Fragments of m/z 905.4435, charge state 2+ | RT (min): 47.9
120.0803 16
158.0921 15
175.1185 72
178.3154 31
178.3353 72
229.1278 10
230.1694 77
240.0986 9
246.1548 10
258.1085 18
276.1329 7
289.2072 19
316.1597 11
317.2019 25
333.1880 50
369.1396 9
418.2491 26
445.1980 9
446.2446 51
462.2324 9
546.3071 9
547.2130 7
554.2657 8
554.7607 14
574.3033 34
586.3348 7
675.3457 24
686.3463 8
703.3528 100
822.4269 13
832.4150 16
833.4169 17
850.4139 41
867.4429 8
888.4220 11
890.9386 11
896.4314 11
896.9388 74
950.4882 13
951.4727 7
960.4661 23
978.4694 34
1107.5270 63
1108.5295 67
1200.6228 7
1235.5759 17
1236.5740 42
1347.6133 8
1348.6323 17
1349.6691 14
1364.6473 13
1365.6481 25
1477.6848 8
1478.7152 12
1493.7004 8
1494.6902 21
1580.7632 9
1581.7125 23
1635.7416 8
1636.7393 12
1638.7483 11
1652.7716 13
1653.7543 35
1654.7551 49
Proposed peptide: (tmt)-SEQEFQEQLESAR
P(correct): 99%
PTMs: a TMT 6/10/11-plex tag on the N-terminus | Calculated mass: 1808.8744 Da | Error: -1.1 ppm | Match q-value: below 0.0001 | Source protein: Methylcrotonoyl-CoA carboxylase subunit alpha, mitochondrial (MCCC1, Q96RQ3) | Protein positions: 220-232 | Species: Homo sapiens | Order taken from the database: none
Fragment annotation:
703.3528,b4
230.1694,intact tag
896.9388,p-17^2
175.1185,y1
1108.5295,b7+i
1107.5270,b7
446.2446,b2
333.1880,y3
1236.5740,y10
850.4139,b5
978.4694,b6
574.3033,b3
418.2491,a2
317.2019,b1
675.3457,a4
960.4661,y8
289.2072,a1
258.1085,internal EQ
1348.6323,b9
1235.5759,b8
833.4169,y7+i
832.4150,y7
120.0803,imm(F)
158.0921,y1-17
1364.6473,y11
1636.7393,b12+i
896.4314,p-18^2
316.1597,y3-17
229.1278,y2-17
246.1548,y2
240.0986,internal EQ-18
462.2324,y4
546.3071,a3
445.1980,y4-17
554.2657,y9^2
686.3463,y6-17
1477.6848,b10
1635.7416,b12
1347.6133,y11-17
1493.7004,y12
276.1329,internal FQ

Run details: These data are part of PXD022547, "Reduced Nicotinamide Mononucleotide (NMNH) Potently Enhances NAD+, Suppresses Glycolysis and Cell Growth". The origin of the sample is Homo sapiens. Sample details: material: cultured cells. The enzyme used for digestion was trypsin. The instrument was Orbitrap Fusion Lumos, and the fragmentation method was HCD.